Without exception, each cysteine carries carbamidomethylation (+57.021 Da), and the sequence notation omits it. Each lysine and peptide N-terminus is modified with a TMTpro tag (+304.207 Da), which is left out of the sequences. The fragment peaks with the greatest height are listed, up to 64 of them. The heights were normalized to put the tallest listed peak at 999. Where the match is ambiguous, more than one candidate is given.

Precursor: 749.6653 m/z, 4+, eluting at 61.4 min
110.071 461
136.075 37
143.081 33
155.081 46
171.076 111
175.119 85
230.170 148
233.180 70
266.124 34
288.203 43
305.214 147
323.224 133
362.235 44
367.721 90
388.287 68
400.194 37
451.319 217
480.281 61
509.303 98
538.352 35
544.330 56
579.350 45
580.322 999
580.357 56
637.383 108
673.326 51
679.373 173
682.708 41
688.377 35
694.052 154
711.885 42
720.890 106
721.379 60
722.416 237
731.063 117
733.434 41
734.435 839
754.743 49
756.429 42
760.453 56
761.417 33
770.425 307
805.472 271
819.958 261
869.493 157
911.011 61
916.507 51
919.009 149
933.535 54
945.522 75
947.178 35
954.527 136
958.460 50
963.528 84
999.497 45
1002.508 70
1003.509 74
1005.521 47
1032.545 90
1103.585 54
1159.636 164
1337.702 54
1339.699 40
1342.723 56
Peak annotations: immonium H 110.07; internal PG 155.08; internal HQ 266.12; cleaved tag 305.21; y4^2 367.72; internal DRQ 400.19; y1 451.32; internal PPSVV 480.28; internal PPSVVV 579.35; b7^2 580.32; y2 580.36; y3 637.38; y10^2 679.37; b16^3 688.38; b10-H2O^2 711.89; b10^2 720.89; b17^3 731.06; y4 734.44; b18^3 754.74; b4 760.45; b11-H2O^2 761.42; b11^2 770.43; y5 805.47; b12^2 819.96; b13^2 869.49; b14-H2O^2 911.01; y6-NH3 916.51; y15^2 919.01; y6 933.54; b15-H2O^2 954.53; b15^2 963.53; b7 1159.64
Putative peptide: NILDRQDPPSVVVTSHQAPGEK
Probability: 99%
Other possibilities: -
Modified residues: only the fixed ones
Molecular formula: C118[13C]14H217N33[15N]4O41
Calculated monoisotopic mass: 2994.6384 Da
Intensity explained: 70%
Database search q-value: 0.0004
Protein's organism: Homo sapiens
Observed mass: 2994.632 Da

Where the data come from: organism=Homo sapiens. Protease for the digest: trypsin. Precursors were fragmented using HCD; instrument: Orbitrap Exploris 480.